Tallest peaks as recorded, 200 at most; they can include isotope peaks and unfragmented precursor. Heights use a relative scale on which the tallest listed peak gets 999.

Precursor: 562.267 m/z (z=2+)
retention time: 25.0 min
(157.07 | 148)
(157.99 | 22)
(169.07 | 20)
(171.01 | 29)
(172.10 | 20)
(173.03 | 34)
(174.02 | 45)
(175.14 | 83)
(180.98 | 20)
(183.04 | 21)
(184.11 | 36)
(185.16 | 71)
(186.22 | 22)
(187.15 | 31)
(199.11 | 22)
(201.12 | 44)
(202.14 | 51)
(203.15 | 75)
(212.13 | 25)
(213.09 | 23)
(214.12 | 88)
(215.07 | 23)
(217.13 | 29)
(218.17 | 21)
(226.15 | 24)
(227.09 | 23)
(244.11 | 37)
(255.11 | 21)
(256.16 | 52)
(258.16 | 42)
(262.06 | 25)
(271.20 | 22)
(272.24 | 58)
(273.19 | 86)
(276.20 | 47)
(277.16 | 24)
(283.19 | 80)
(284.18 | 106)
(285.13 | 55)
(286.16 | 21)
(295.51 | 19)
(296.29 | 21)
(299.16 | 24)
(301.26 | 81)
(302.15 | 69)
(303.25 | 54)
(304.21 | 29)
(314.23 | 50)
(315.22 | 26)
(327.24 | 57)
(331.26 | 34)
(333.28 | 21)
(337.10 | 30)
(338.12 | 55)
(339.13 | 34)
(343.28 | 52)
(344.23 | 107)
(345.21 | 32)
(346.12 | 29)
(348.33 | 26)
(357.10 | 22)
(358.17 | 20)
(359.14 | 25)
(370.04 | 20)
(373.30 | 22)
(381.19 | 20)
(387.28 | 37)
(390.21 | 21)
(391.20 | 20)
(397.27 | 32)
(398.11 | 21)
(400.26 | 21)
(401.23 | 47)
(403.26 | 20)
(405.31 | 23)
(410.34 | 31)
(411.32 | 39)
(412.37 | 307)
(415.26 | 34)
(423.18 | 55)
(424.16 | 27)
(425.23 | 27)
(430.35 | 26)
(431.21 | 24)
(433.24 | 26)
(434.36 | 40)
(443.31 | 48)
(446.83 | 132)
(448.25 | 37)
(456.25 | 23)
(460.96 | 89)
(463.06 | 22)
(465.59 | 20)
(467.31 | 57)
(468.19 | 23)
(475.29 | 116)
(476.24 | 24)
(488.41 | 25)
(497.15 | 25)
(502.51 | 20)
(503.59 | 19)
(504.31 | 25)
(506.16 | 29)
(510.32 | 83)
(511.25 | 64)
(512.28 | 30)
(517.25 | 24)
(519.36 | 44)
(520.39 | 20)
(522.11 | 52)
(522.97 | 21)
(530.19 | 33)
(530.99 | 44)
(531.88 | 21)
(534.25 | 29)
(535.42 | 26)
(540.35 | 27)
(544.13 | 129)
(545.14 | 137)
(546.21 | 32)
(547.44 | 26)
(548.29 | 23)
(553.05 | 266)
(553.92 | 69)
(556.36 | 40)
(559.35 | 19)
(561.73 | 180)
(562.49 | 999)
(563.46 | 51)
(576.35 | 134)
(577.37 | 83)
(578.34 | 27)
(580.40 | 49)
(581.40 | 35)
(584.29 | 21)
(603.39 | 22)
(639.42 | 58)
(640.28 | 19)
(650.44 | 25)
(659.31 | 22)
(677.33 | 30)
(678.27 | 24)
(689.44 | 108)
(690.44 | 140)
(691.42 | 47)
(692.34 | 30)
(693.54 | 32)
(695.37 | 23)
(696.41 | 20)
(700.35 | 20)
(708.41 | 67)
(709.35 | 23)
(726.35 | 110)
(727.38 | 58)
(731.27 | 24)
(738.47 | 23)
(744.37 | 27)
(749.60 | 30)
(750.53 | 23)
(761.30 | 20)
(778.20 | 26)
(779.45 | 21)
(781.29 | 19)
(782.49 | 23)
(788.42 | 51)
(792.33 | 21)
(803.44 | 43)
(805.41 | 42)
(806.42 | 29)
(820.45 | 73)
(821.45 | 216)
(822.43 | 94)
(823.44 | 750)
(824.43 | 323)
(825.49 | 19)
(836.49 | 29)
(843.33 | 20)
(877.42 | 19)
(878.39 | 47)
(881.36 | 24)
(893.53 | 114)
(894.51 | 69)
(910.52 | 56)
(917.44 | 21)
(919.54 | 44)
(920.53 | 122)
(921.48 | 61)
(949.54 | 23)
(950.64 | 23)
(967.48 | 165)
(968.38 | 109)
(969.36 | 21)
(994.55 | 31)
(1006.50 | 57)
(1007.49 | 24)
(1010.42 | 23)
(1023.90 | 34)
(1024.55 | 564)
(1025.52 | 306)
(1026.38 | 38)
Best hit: VGGSPSESFEK (0.99)
Modified residues: none | Molecular formula: C48H74N12O19 | Monoisotopic mass: 1122.5193 Da | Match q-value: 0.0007 | Observed mass: 1122.519 Da | Stretches of unproven order: S6-E7, S8-F9, E10-K11
Annotated peaks:
ion	m/z
y2+	276.20
y4+	510.32
y6+	726.35
y7+	823.44
y7++	412.37
y9+	967.48
y10+	1024.55
b2+	157.07
b3+	214.12
b4+	301.26
b4-H2O+	283.19
b6-H2O+	467.31
a4+	273.19
a9+	820.45
precursor-H2O++	553.05
b6-H2O+ iso1	468.19
y6+ iso1	727.38
y7+ iso1	824.43
y9+ iso1	968.38
y10+ iso1	1025.52

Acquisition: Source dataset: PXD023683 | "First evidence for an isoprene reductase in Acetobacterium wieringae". Recorded for this sample: organism: enrichment culture (Acetobacterium wieringae and Comamonas sp.); material: cells; medium: H2/bicarbonate minimal medium; treatment: isoprene; time: 10 days. Proteolysis was carried out with trypsin. The peptide ions were fragmented by HCD; the mass spectrometer was Orbitrap Fusion Lumos. The fragment scans are low resolution (about ±0.5 m/z).